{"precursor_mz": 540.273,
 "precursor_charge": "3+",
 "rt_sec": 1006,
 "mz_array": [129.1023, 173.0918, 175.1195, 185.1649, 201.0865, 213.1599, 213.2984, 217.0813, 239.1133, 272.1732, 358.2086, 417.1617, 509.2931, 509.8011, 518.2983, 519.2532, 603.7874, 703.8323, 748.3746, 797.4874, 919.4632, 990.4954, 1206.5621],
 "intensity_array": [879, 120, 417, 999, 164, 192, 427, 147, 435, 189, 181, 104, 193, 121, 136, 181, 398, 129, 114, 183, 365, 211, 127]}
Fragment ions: {"175.1195": "y(1)+", "519.2532": "y(4)+", "919.4632": "y(8)+", "990.4954": "y(9)+", "1206.5621": "y(11)+", "603.7874": "y(11)++", "703.8323": "y(13)++", "213.1599": "b(2)+", "185.1649": "a(2)+", "173.0918": "internal AE-CO", "201.0865": "internal AE", "217.0813": "internal ES", "417.1617": "internal AESE"}
Proposed peptide: LVAESEAGNTKNTER
Probability correct: 90%
Calculated monoisotopic mass: 1617.7958 Da; Cleavages seen: 6 of 14; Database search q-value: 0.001; Precursor neutral mass: 1617.797 Da; Stretches of unproven order: L1-V2, A3-E4, S5-E6, G8-K11, N12-E14

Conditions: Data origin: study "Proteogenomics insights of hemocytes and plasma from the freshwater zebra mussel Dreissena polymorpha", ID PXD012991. Sample source (organism): Dreissena polymorpha. The protease here was trypsin. Recorded on Q Exactive.